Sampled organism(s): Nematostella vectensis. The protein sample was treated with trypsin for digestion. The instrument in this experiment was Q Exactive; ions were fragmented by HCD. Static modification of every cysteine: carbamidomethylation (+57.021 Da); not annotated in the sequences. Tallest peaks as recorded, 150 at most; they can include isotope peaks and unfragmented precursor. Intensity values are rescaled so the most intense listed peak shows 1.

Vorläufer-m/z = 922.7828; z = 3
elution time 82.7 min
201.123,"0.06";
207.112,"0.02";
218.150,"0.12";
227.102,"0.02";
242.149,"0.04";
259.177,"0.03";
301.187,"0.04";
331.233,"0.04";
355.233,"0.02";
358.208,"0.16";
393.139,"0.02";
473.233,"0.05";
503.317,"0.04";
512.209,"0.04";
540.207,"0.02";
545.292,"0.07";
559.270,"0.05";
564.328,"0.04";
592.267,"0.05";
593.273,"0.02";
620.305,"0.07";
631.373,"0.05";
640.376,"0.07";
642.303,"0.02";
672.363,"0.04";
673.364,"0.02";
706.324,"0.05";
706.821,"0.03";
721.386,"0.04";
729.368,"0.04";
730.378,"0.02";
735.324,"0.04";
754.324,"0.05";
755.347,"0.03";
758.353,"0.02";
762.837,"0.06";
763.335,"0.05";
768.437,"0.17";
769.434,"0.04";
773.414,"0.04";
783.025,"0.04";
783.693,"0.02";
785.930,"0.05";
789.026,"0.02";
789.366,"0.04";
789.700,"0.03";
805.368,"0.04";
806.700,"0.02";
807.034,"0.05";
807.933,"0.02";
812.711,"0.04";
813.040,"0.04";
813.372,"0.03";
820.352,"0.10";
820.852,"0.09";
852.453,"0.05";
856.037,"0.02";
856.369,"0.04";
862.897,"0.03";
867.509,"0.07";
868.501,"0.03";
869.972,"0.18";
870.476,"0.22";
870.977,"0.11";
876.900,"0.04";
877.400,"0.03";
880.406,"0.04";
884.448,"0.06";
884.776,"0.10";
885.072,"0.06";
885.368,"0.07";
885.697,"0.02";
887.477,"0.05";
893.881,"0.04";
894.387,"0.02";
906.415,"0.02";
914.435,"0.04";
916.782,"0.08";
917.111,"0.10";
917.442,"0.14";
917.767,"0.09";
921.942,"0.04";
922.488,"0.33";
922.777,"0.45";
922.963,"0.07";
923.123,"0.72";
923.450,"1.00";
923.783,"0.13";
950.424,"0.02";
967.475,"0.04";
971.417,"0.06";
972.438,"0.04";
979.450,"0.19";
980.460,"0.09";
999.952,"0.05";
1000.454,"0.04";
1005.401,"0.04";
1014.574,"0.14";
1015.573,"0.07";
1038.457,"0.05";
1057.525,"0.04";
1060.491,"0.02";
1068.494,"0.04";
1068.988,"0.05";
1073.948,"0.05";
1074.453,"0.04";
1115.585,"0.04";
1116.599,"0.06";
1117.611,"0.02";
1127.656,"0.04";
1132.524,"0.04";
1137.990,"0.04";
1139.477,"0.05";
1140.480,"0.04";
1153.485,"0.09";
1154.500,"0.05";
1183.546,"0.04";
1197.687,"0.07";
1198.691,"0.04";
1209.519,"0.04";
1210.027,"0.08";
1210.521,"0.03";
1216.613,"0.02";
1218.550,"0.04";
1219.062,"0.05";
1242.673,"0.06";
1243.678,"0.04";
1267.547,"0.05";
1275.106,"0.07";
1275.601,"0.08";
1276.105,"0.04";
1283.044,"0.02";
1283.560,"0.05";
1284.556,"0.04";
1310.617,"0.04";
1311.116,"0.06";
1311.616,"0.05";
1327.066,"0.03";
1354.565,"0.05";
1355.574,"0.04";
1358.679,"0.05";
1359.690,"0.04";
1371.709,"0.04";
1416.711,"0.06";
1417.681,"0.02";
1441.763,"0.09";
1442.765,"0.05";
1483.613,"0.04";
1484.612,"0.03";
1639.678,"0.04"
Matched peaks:
218.150  y2 +AK
331.233  y3 +I
503.317  y5 +TA
631.373  y6 +Q
768.437  y7 +H
867.509  y8 +V
1014.574  y9 +F
1127.656  y10 +I
564.328  y10 2+
1242.673  y11 +D
1371.709  y12 +E
1057.525  y18 2+
884.448  y23 3+
393.139  b4
540.207  b5 +F
1038.457  b9
1153.485  b10 +D
1267.547  b11 +N
762.837  b13 2+ +KE
1639.678  b14 +D
820.352  b14 2+
876.900  b15 2+ +I
950.424  b16 2+ +F
999.952  b17 2+ +V
1068.494  b18 2+ +H
1132.524  b19 2+ +Q
1218.550  b21 2+ +TA
1275.106  b22 2+ +I
1310.617  b23 2+ +A
201.123  y2-NH3
906.415  b8-NH3
754.324  b13-NH3 2+
1210.027  b21-NH3 2+
512.209  a5
916.782  precursor-H2O 3+
763.335  b13 2+ iso1
769.434  y7 iso1
820.852  b14 2+ iso1
877.400  b15 2+ iso1
884.776  y23 3+ iso1
917.111  precursor-H2O 3+ iso1
917.442  precursor-H2O 3+ iso2
1000.454  b17 2+ iso1
1015.573  y9 iso1
1068.988  b18 2+ iso1
1210.521  b21-NH3 2+ iso1
1243.678  y11 iso1
1275.601  b22 2+ iso1
1276.105  b22 2+ iso2
1311.116  b23 2+ iso1
1311.616  b23 2+ iso2
ID: N(+0.98)GYGFINRDDNKEDIFVHQTAIAK [75%] or anything else [25%]
Neutral mass: 2765.327 Da